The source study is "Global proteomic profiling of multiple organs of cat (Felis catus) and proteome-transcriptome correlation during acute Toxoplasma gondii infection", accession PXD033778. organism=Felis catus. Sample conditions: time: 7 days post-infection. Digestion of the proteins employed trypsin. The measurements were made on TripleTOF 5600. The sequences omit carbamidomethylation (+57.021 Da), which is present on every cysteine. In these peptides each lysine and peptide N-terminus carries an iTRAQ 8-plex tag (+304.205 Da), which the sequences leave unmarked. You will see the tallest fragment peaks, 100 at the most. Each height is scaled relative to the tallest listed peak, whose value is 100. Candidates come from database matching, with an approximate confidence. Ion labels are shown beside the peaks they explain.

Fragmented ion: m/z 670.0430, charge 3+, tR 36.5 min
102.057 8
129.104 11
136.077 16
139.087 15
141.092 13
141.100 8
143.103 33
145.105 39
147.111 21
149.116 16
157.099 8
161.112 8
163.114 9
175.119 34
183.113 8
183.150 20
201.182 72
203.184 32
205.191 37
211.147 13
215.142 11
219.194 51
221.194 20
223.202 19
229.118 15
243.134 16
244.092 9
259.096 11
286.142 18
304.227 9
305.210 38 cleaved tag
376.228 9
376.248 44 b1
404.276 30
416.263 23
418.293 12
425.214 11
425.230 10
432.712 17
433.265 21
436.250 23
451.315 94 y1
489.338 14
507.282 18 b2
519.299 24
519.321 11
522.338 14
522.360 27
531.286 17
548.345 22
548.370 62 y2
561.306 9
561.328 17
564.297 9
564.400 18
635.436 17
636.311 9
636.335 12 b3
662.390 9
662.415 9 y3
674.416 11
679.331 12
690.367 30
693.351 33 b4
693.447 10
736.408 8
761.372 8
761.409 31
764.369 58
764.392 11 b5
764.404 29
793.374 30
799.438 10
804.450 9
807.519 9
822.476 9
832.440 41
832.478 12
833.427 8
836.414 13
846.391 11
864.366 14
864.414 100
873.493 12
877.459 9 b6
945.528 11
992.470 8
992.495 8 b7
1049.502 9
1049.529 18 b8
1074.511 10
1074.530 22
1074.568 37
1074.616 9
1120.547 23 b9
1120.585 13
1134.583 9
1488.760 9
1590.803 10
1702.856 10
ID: AMEGAIDGALINPK (confident, 99%)
Calculated monoisotopic mass: 2007.1284 Da
Error: -10.6 ppm
Cleavages seen: 12 of 13
Protein match: TP53RK binding protein (TPRKB, A0ABI7XF25)
Precursor neutral mass: 2007.107 Da
Stretches of unproven order: none